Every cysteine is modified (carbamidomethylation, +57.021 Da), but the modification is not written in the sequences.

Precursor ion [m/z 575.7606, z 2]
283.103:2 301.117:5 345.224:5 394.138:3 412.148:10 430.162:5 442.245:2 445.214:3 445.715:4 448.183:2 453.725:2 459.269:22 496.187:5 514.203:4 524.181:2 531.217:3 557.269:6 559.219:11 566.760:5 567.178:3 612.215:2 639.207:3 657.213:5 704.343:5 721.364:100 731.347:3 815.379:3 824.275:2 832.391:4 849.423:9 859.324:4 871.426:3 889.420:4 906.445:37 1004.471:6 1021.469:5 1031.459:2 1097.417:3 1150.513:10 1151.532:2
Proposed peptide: EDGQFDNAVR
Reliability: 99%
Modifications: none
Elemental formula: C47H71N15O19
Theoretical neutral mass: 1149.5051 Da
Error: +1.4 ppm
Fragment ions: 301.117 int DGQ | 345.224 y3 | 412.148 b4-H2O | 430.162 b4 | 442.245 y4-NH3 | 445.214 y8-NH3++ | 448.183 int DGQF | 453.725 y8++ | 459.269 y4 | 557.269 y5-NH3 | 559.219 b5-H2O | 566.760 precursor-H2O++ | 704.343 y6-NH3 | 721.364 y6 | 832.391 y7-NH3 | 849.423 y7 | 859.324 b8-H2O | 889.420 y8-NH3 | 906.445 y8 | 1021.469 y9 | 1150.513 precursor

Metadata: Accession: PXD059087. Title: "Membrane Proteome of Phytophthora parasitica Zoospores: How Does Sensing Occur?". The sample was obtained from Phytophthora nicotianae. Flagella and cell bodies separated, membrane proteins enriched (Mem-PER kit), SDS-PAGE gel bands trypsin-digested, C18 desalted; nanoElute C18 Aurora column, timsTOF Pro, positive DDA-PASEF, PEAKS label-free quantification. Experimental condition: material: zoospore cell body membrane fraction; time: zoospore stage; medium: V8 liquid medium, then 2% water agar for 7 days, zoospores released in water; extract: membrane-enriched (Mem-PER), SDS-PAGE gel band in-gel tryptic digest. Proteins were cut into peptides with trypsin. Recorded on timsTOF Pro.